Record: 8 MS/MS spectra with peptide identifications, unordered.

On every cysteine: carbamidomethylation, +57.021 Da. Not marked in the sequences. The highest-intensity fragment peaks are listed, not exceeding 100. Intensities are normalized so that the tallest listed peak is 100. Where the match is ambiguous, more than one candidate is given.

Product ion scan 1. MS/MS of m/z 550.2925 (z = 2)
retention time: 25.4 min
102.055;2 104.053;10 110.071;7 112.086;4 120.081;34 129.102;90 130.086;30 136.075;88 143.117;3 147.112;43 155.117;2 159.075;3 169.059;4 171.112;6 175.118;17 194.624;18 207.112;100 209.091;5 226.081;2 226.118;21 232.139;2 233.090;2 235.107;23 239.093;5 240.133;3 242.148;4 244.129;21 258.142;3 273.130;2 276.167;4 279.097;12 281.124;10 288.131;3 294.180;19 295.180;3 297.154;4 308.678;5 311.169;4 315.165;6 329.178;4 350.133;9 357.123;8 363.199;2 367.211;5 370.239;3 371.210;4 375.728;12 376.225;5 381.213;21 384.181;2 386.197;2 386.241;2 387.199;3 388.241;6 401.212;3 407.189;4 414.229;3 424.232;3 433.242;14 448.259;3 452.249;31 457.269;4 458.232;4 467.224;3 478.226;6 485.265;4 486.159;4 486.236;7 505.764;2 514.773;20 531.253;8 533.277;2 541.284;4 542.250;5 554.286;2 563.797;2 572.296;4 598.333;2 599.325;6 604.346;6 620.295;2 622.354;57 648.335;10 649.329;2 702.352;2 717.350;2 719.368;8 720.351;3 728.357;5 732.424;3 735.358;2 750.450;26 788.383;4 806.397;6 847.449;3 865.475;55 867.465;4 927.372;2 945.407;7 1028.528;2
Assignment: AYDKAVASFK
Reliability: firm, 99%
Share of listed intensity explained: 75%; Source protein: Survival motor neuron protein (SMN1, Q16637); Protein's organism: Homo sapiens; Observed mass: 1098.570 Da
Fragment ions: 120.081 [Imm-F] | 129.102 [y1-H2O+] | 130.086 [y1-NH3+] | 136.075 [Imm-Y] | 143.117 [int AV-CO] | 147.112 [y1+] | 159.075 [int AS] | 171.112 [int AV] | 207.112 [a2+] | 235.107 [b2+] | 240.133 [int VAS-H2O] | 242.148 [int AVA] | 244.129 [int DK] | 258.142 [int VAS] | 279.097 [int YD] | 294.180 [y2+] | 315.165 [int DKA] | 329.178 [int AVAS] | 350.133 [b3+] | 363.199 [y3-H2O+] | 367.211 [y7-NH3++] | 375.728 [y7++] | 381.213 [y3+] | 407.189 [int YDK] | 424.232 [y8-H2O++] | 433.242 [y8++] | 452.249 [y4+] | 478.226 [b4+] | 505.764 [y9-H2O++] | 514.773 [y9++] | 531.253 [b5-H2O+] | 541.284 [prec-H2O++] | 604.346 [y6-H2O+] | 622.354 [y6+] | 648.335 [b6+] | 719.368 [b7+] | 750.450 [y7+] | 806.397 [b8+] | 865.475 [y8+] | 1028.528 [y9+]

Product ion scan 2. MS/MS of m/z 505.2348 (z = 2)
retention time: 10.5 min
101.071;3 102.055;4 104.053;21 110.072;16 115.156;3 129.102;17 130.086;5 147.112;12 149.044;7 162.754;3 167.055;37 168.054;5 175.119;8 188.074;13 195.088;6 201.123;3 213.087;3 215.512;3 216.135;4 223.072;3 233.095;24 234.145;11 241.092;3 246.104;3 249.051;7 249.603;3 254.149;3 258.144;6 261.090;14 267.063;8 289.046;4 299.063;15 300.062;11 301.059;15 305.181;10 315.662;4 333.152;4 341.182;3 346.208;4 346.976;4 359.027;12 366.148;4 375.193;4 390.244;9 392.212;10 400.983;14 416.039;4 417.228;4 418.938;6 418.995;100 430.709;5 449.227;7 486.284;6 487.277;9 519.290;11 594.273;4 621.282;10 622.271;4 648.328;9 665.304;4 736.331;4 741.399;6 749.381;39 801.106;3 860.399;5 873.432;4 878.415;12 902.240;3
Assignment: METEESRK
Reliability: firm, 98%
Share of listed intensity explained: 30%; Source protein: GTP-binding protein 4 (GTPBP4, Q9BZE4); Protein's organism: Homo sapiens; Observed mass: 1008.455 Da
Fragment ions: 102.055 [Imm-E] | 104.053 [Imm-M] | 129.102 [y1-H2O+] | 130.086 [y1-NH3+] | 147.112 [y1+] | 233.095 [a2+] | 261.090 [b2+] | 315.662 [y5-H2O++] | 375.193 [y6++] | 390.244 [y3+] | 430.709 [y7-H2O++] | 519.290 [y4+] | 648.328 [y5+] | 749.381 [y6+] | 860.399 [y7-H2O+] | 878.415 [y7+]

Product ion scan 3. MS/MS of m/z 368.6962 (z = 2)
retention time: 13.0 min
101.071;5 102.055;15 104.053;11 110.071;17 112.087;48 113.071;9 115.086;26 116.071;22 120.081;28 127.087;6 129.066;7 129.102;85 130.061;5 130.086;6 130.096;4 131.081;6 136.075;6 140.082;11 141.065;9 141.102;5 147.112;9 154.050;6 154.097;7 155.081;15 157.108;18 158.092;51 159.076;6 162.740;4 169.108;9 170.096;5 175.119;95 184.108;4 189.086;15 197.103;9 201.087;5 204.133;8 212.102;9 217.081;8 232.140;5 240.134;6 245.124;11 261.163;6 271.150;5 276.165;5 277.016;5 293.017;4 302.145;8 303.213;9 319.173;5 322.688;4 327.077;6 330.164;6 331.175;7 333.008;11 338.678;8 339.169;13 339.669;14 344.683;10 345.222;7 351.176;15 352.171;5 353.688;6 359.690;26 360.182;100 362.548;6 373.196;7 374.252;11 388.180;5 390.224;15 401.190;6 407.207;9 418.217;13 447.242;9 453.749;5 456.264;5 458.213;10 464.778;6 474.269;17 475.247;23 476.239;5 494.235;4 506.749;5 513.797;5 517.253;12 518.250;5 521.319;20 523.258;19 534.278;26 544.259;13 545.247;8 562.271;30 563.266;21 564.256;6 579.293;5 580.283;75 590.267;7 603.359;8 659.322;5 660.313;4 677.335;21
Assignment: RGGFGSR
Reliability: firm, 99%
Share of listed intensity explained: 49%; Source protein: Insulin-like growth factor 2 mRNA-binding protein 1 (IGF2BP1, Q9NZI8); Protein's organism: Homo sapiens; Observed mass: 735.378 Da
Fragment ions: 112.087 [Imm-R-NH3] | 120.081 [Imm-F] | 157.108 [y1-H2O+] | 158.092 [y1-NH3+] | 175.119 [y1+] | 197.103 [b2-NH3+] | 245.124 [y2-NH3+] | 271.150 [b3+] | 302.145 [y3-NH3+] | 319.173 [y3+] | 359.690 [prec-H2O++] | 360.182 [prec-NH3++] | 390.224 [a4+] | 401.190 [b4-NH3+] | 418.217 [b4+] | 447.242 [a5+] | 458.213 [b5-NH3+] | 475.247 [b5+] | 523.258 [y5+] | 534.278 [a6+] | 544.259 [b6-H2O+] | 545.247 [b6-NH3+] | 562.271 [b6+] | 563.266 [y6-NH3+] | 580.283 [y6+]

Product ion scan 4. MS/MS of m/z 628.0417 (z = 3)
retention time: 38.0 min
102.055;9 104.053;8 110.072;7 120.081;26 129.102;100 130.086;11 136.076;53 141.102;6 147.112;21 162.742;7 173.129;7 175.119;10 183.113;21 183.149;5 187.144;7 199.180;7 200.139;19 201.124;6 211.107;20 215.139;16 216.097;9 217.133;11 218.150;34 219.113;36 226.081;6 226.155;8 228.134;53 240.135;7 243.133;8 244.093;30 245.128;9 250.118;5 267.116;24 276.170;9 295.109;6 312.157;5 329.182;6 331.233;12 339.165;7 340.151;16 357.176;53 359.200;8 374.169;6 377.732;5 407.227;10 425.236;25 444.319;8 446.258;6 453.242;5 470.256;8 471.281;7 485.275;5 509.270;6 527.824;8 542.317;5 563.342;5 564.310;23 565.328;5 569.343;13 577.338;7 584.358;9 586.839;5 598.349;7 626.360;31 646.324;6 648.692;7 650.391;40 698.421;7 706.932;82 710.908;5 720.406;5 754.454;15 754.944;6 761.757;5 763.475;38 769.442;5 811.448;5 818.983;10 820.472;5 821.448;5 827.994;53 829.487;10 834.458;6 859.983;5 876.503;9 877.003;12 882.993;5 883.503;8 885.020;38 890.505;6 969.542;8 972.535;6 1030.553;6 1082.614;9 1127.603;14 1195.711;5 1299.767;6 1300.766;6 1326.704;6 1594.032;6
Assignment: INEILSNALKRGEIIAK
Reliability: firm, 99%
Share of listed intensity explained: 55%; Source protein: Heterogeneous nuclear ribonucleoprotein M (HNRNPM, P52272); Protein's organism: Homo sapiens; Observed mass: 1881.103 Da
Fragment ions: 102.055 [Imm-E] | 129.102 [y1-H2O+] | 130.086 [y1-NH3+] | 147.112 [y1+] | 200.139 [a2+] | 201.124 [y2-NH3+] | 211.107 [b2-NH3+] | 215.139 [int EI-CO] | 216.097 [int NE-CO] | 218.150 [y2+] | 226.081 [int NE-H2O] | 228.134 [b2+] | 243.133 [int EI] | 244.093 [int NE] | 329.182 [a3+] | 331.233 [y3+] | 339.165 [b3-H2O+] | 340.151 [b3-NH3+] | 357.176 [b3+] | 444.319 [y4+] | 470.256 [b4+] | 565.328 [b5-H2O+] | 650.391 [y12++] | 698.421 [y13-NH3++] | 706.932 [y13++] | 763.475 [y14++] | 818.983 [y15-H2O++] | 827.994 [y15++] | 859.983 [b16-NH3++] | 876.503 [y16-NH3++] | 877.003 [y16-NH3++ iso1] | 885.020 [y16++] | 1195.711 [y11-NH3+] | 1299.767 [y12+] | 1300.766 [y12+ iso1]

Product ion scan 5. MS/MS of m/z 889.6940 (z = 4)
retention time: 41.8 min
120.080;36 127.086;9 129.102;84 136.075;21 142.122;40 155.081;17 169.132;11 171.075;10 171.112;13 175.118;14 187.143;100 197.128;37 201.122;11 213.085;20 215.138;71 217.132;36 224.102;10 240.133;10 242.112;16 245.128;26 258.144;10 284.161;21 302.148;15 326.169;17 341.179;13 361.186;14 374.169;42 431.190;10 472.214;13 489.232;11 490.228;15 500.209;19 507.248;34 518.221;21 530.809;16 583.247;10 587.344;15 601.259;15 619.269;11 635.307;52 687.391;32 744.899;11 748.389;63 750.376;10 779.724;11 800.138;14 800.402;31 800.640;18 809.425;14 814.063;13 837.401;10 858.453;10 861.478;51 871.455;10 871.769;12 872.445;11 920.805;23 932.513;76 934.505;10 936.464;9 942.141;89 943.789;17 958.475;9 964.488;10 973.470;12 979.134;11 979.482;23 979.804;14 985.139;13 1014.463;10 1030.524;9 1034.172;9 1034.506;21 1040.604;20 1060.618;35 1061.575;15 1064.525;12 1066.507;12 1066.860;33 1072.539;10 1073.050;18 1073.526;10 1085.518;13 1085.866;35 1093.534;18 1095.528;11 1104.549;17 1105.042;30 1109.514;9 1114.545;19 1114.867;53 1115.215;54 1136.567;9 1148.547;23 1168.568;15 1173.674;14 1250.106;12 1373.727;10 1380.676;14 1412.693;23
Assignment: ITSGPFEPDLYKSEM[+15.9949]EVQDAELKALLQSSASR
Reliability: firm, 99%
Share of listed intensity explained: 58%; Source protein: Proliferation-associated protein 2G4 (PA2G4, Q9UQ80); Protein's organism: Homo sapiens; Observed mass: 3554.747 Da
Fragment ions: 120.080 [Imm-F] | 127.086 [int GP-CO] | 136.075 [Imm-Y] | 155.081 [int GP] | 175.118 [y1+] | 187.143 [a2+] | 197.128 [b2-H2O+] | 213.085 [int PD] | 215.138 [b2+] | 224.102 [int SGP-H2O] | 242.112 [int SGP] | 245.128 [y2-NH3+] | 284.161 [b3-H2O+] | 302.148 [int GPF] | 326.169 [int PDL] | 341.179 [b4-H2O+] | 374.169 [int PFE] | 431.190 [int GPFE] | 489.232 [y5-H2O+] | 490.228 [y5-NH3+] | 507.248 [y5+] | 530.809 [y10++] | 587.344 [y11++] | 635.307 [y6+] | 687.391 [y13++] | 744.899 [y14++] | 748.389 [y7+] | 800.402 [y15-NH3++] | 858.453 [y16++] | 861.478 [y8+] | 871.455 [y23+++] | 932.513 [y9+] | 942.141 [y25+++] | 985.139 [y26+++] | 1034.172 [y27+++] | 1034.506 [y27+++ iso1] | 1060.618 [y10+] | 1066.507 [y28+++] | 1072.539 [y20-CH4SO++] | 1073.050 [y20-CH4SO++ iso1] | 1085.518 [y29+++] | 1095.528 [y20-H2O++] | 1104.549 [y20++] | 1105.042 [y20++ iso1] | 1114.545 [y30+++] | 1168.568 [y21++] | 1173.674 [y11+] | 1250.106 [y22++] | 1412.693 [y25++]

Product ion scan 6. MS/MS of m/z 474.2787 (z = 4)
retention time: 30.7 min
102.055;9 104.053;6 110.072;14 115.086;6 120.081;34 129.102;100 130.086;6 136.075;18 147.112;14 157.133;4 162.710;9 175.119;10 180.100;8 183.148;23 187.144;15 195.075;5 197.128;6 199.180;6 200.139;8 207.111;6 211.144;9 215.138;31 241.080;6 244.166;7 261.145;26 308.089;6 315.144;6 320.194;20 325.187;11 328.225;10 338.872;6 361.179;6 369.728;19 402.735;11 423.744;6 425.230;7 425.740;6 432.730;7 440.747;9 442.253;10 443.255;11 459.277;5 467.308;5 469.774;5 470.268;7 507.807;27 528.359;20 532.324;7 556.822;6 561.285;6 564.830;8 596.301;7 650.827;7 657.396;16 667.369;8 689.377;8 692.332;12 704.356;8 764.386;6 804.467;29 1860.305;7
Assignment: [-17.0265]-QEAKKVVNPLFEKRPK
Reliability: firm, 99%
Share of listed intensity explained: 48%; Source protein: Large ribosomal subunit protein eL8 (RPL7A, P62424); Protein's organism: Homo sapiens; Observed mass: 1893.086 Da
Fragment ions: 102.055 [Imm-E] | 120.081 [Imm-F] | 129.102 [y1-H2O+] | 130.086 [y1-NH3+] | 147.112 [y1+] | 241.080 [b2+] | 244.166 [y2+] | 320.194 [y5-H2O++] | 325.187 [b6-H2O++] | 338.872 [y8+++] | 402.735 [y6++] | 440.747 [b8++] | 459.277 [y7++] | 469.774 [prec-H2O++++] | 507.807 [y8++] | 528.359 [y4+] | 564.830 [y9++] | 657.396 [y5+] | 667.369 [b6+] | 804.467 [y6+]

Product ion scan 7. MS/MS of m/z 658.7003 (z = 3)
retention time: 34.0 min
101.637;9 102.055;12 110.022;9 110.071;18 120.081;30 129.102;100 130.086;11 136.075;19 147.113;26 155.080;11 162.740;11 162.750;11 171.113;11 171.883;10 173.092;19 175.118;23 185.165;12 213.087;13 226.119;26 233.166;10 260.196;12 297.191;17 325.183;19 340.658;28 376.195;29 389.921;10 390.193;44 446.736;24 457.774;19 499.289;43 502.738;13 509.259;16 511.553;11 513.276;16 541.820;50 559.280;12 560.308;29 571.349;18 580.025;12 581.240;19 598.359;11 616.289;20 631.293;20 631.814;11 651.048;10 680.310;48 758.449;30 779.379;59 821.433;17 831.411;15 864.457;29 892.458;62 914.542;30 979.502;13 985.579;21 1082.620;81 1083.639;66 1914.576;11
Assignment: HRDGDVVLPAGVVVKQER
Reliability: firm, 99%
Share of listed intensity explained: 47%; Source protein: Smad nuclear-interacting protein 1 (SNIP1, Q8TAD8); Protein's organism: Homo sapiens; Observed mass: 1973.079 Da
Fragment ions: 102.055 [Imm-E] | 110.071 [Imm-H] | 175.118 [y1+] | 226.119 [int PAG] | 325.183 [int PAGV] | 340.658 [b6++] | 390.193 [b7++] | 446.736 [b8++] | 457.774 [y8++] | 541.820 [y10++] | 560.308 [y4+] | 581.240 [b5+] | 598.359 [y11++] | 680.310 [b6+] | 758.449 [y6+] | 779.379 [b7+] | 892.458 [b8+] | 914.542 [y8+] | 985.579 [y9+] | 1082.620 [y10+]

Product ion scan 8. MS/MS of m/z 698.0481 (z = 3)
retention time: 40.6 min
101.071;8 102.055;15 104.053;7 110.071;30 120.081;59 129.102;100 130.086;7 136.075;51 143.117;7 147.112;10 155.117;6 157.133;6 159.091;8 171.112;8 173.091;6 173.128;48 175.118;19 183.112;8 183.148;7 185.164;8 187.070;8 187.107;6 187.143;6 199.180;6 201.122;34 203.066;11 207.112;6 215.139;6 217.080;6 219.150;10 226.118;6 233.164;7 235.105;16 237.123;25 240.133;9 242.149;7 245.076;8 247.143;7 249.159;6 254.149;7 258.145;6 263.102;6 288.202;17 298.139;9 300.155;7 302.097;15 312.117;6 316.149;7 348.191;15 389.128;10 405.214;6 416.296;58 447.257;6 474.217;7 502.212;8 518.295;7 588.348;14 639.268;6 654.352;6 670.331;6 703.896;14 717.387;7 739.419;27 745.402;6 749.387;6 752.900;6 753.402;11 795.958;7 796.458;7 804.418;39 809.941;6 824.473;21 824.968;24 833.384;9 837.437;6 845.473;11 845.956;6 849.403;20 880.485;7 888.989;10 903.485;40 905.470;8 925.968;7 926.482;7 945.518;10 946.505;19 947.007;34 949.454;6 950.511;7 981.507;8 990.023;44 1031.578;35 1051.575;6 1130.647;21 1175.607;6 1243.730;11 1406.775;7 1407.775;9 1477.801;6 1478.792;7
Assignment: ISDEGIAYLVKVSEGDLRK
Reliability: firm, 99%
Share of listed intensity explained: 66%; Source protein: Replication factor C subunit 4 (RFC4, P35249); Protein's organism: Homo sapiens; Observed mass: 2091.122 Da
Fragment ions: 102.055 [Imm-E] | 129.102 [y1-H2O+] | 130.086 [y1-NH3+] | 136.075 [Imm-Y] | 143.117 [int GI-CO] | 147.112 [y1+] | 171.112 [int GI] | 173.128 [a2+] | 183.112 [b2-H2O+] | 187.070 [int EG] | 187.107 [int VS] | 201.122 [b2+] | 203.066 [int SD] | 207.112 [int AY-CO] | 217.080 [int SE] | 235.105 [int AY] | 242.149 [int GIA] | 245.076 [int DE] | 298.139 [b3-H2O+] | 300.155 [int EGI] | 302.097 [int DEG] | 316.149 [b3+] | 348.191 [int IAY] | 389.128 [int SDEG] | 405.214 [int GIAY] | 416.296 [y3+] | 447.257 [int AYLV] | 474.217 [a5+] | 502.212 [b5+] | 588.348 [y5+] | 703.896 [y12++] | 717.387 [y6+] | 739.419 [y13++] | 752.900 [b14++] | 795.958 [y14++] | 796.458 [y14++ iso1] | 804.418 [y7+] | 824.473 [y15++] | 824.968 [y15++ iso1] | 849.403 [b8+] | 880.485 [y16-NH3++] | 888.989 [y16++] | 903.485 [y8+] | 946.505 [y17++] | 947.007 [y17++ iso1] | 981.507 [y18-NH3++] | 990.023 [y18++] | 1031.578 [y9+] | 1130.647 [y10+] | 1243.730 [y11+]

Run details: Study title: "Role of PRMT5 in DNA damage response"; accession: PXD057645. This one is from Homo sapiens. The digesting enzyme was trypsin. Which instrument and fragmentation? Orbitrap Exploris 240 and HCD.